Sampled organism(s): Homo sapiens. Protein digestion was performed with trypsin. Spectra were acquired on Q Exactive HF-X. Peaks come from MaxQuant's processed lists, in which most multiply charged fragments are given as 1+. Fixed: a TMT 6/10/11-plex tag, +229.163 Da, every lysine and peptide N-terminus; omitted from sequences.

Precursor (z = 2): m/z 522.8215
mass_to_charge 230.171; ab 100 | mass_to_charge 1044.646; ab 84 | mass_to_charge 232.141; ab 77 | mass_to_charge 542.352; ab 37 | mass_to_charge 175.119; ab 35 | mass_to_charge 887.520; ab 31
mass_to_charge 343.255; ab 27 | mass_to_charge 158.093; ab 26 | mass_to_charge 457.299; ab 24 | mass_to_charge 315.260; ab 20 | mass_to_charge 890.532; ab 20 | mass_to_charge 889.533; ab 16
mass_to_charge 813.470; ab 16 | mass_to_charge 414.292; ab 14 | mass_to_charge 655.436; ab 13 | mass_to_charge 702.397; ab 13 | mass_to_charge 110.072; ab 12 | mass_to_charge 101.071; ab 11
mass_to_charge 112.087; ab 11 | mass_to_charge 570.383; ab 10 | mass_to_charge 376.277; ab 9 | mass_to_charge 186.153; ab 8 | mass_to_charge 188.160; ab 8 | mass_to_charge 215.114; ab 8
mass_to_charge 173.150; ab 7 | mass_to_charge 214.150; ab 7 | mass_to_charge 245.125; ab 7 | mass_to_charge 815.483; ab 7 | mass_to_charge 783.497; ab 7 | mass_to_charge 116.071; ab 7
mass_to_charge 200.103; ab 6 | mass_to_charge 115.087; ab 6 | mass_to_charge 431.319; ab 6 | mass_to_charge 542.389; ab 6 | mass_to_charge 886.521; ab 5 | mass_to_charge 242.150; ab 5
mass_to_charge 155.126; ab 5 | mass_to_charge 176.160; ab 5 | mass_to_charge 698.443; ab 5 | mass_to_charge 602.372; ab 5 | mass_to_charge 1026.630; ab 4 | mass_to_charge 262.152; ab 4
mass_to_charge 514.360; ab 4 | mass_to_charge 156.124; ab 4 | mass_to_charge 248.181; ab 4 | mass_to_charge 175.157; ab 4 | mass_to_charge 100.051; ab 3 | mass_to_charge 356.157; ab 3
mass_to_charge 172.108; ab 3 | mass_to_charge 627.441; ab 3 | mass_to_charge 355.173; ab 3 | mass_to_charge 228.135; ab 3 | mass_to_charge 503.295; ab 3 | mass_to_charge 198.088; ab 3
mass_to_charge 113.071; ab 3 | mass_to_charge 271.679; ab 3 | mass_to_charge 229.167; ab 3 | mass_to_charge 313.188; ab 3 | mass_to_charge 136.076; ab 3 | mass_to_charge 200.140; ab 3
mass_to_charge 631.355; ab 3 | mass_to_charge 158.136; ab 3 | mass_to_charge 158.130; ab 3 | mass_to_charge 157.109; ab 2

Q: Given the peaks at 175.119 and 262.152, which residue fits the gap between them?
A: Difference 87.033, in line with serine (S) (residue mass 87.032).

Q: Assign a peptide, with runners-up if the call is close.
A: {"LAQLQSR": "confident, 98%"}

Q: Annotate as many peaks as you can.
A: 175.12 -> y1 | 262.15 -> y2 | 503.30 -> y4 | 631.36 -> y5 | 702.40 -> y6 | 343.26 -> b1 | 414.29 -> b2 | 542.35 -> b3 | 655.44 -> b4 | 783.50 -> b5 | 157.11 -> y1-18 | 158.09 -> y1-17 | 245.13 -> y2-17 | 315.26 -> a1 | 514.36 -> a3 | 627.44 -> a4 | 1044.65 -> precursor | 313.19 -> int. AQL | 101.07 -> Q immonium | 112.09 -> R-17 immonium | 230.17 -> tag ion

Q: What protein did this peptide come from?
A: Coiled-coil and C2 domain-containing protein 1A (CC2D1A, Q6P1N0), residues 257 to 263; number of other genes with the same peptide: 1.